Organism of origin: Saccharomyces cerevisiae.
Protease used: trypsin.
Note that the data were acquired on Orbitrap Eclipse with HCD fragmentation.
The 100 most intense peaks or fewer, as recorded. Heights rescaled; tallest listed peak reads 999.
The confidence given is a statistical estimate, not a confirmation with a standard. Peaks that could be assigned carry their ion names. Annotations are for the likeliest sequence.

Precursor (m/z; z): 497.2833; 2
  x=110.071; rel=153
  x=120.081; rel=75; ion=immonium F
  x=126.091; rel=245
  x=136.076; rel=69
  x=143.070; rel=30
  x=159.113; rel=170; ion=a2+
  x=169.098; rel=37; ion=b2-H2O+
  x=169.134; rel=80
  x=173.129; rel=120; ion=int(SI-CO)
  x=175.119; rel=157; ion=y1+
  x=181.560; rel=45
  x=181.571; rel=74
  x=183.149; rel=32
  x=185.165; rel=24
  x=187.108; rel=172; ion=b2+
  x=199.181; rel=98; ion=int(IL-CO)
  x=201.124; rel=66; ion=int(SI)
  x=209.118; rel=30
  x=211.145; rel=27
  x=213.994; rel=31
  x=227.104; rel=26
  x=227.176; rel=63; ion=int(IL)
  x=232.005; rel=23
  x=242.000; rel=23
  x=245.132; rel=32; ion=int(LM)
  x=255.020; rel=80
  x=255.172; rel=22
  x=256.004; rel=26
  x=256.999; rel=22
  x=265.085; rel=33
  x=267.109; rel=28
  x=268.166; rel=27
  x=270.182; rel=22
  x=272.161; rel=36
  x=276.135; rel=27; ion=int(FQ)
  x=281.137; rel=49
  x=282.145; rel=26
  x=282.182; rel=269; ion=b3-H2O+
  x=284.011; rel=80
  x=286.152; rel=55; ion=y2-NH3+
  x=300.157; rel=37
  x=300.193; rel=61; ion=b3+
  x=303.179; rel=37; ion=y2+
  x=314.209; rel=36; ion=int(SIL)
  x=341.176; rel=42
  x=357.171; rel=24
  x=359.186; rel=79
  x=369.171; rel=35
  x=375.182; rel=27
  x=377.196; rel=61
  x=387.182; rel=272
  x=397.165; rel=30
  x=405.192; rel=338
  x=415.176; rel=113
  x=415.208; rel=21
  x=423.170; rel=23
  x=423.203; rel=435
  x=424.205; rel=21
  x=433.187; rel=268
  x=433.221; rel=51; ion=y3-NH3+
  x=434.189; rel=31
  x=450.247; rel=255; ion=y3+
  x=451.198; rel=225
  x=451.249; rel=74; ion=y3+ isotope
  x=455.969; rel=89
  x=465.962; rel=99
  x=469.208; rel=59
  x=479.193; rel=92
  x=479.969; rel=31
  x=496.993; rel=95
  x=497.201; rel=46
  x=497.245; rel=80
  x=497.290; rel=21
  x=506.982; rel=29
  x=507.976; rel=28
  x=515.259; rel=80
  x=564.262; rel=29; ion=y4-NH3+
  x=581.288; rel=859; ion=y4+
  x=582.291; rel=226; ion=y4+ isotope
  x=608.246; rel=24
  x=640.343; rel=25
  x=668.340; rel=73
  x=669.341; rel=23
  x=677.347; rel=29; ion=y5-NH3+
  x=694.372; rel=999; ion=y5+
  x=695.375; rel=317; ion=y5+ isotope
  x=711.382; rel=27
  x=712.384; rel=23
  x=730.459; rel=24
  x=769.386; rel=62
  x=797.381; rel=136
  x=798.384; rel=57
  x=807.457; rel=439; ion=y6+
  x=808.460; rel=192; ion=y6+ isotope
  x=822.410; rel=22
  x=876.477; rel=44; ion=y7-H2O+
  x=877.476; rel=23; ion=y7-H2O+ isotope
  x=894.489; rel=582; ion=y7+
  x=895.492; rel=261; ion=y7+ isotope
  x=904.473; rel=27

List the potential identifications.
VSILMFQR - 99%

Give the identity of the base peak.
The signal at m/z 694.372 corresponds to y5+, namely the last 5 residues (LMFQR), charge 1+.

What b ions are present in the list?
b2 and b3.

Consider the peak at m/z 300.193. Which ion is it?
m/z 300.193 is due to b3+, that is, the first 3 residues (VSI), charge 1+.